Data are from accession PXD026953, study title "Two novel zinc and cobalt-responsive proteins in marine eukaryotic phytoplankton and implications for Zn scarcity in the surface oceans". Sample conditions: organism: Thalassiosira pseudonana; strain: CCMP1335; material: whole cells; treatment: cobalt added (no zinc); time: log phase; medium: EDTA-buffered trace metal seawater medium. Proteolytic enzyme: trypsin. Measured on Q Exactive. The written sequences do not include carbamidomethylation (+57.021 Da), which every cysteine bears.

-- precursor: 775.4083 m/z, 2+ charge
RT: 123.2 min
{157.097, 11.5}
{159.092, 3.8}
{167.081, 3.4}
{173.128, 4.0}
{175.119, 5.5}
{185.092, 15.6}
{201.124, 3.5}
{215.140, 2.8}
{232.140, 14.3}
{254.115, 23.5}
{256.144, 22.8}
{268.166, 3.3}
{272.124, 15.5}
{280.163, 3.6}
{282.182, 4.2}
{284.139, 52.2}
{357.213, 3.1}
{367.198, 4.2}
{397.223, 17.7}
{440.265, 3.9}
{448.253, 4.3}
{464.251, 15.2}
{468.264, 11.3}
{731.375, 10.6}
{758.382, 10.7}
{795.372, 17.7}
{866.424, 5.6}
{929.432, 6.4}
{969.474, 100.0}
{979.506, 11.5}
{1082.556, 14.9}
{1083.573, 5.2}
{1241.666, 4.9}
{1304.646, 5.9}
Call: ALPWLPNPSNLDGR
Est. probability: 90%
Mods: none; Formula: C70H108N20O20; Mass error: -1.8 ppm; Protein match: Fucoxanthin chlorophyll a/c light-harvesting protein, lhcr type (Lhcr14, B8C0K4); Residues: 37-50; Residues whose order the peaks leave open: A1-P3, P6-N7, P8-D12
Matched peaks: 159.092 imm(W), 175.119 y1, 232.140 y2, 282.182 b3, 397.223 int LPW, 440.265 a4, 468.264 b4, 731.375 y13-NH3^2, 758.382 y7, 969.474 y9, 1082.556 y10